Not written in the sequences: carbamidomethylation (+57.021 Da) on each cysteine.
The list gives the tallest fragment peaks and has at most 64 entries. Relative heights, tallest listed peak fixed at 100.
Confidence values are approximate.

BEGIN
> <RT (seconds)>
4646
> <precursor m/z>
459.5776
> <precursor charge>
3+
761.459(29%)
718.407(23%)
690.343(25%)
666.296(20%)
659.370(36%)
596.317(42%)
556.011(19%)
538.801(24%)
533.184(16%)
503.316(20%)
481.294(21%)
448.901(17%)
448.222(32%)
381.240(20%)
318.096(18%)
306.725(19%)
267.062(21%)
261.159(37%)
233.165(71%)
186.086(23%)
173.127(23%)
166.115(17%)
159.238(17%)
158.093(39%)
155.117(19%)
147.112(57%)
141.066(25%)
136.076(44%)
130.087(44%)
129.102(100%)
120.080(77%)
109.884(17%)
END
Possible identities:
  NADDSIFRLPTK, 0.90
Precursor mass error: +1.0 ppm
Residues whose order the peaks leave open: N1-A2, S5-I6, F7-T11
Explained peaks:
* 147.11 = y1
* 761.46 = y6
* 381.24 = y6^2
* 481.29 = y8^2
* 538.80 = y9^2
* 596.32 = y10^2
* 186.09 = b2
* 129.10 = y1-18
* 130.09 = y1-17
* 158.09 = a2
* 120.08 = imm F

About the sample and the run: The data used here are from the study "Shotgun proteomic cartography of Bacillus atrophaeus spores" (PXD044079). The sample was prepared from Bacillus atrophaeus ATCC 9372. The sample: strain: ATCC 9372; material: spores; extract: SDS-PAGE single band, trypsin digest. Enzyme: trypsin. Acquisition was done on Q Exactive HF.